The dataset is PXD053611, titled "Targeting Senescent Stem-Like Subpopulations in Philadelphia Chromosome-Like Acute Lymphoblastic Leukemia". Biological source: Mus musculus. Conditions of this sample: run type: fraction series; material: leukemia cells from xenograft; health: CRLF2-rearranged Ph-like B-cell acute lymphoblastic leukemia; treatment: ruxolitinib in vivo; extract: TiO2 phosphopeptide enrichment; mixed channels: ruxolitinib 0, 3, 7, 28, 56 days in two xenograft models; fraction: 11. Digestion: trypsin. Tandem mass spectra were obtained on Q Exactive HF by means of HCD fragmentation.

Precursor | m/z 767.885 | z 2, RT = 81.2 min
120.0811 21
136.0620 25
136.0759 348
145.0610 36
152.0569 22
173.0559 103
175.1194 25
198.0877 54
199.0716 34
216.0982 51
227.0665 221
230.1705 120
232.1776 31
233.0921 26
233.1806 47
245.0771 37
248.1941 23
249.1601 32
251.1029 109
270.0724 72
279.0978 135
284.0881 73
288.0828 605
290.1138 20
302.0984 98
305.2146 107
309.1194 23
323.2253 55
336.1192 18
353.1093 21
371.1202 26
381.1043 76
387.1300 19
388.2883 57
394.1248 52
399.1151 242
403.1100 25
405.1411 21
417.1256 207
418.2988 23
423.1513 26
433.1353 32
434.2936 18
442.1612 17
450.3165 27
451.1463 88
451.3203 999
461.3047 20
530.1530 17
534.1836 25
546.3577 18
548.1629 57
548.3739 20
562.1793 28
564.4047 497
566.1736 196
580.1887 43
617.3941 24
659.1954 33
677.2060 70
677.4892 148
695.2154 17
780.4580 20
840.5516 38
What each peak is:
451.3203 y1+
564.4047 y2+
677.4892 y3+
840.5516 y4+
245.0771 b2+
302.0984 b3+
417.1256 b4+
580.1887 b5+
695.2154 b6+
434.2936 y1-NH3+
227.0665 b2-H2O+
284.0881 b3-H2O+
399.1151 b4-H2O+
562.1793 b5-H2O+
677.2060 b6-H2O+
145.0610 internal DG-CO
173.0559 internal DG
251.1029 internal DY-CO
279.0978 internal DY
288.0828 internal DGD
336.1192 internal GDY
394.1248 internal DYD
442.1612 internal YDY
451.1463 internal DGDY
136.0759 immonium Y
305.2146 tag ion
Call: [Acetyl]-SDGDYDYLIK[TMTpro]
Confidence in the match: high
Mods: acetylation on the N-terminus and a TMTpro tag on K10; Elemental formula: C63[13C]7H104N12[15N]2O24; Cleavages seen: 8 of 9; Species: Mus musculus; Measured neutral mass: 1533.755 Da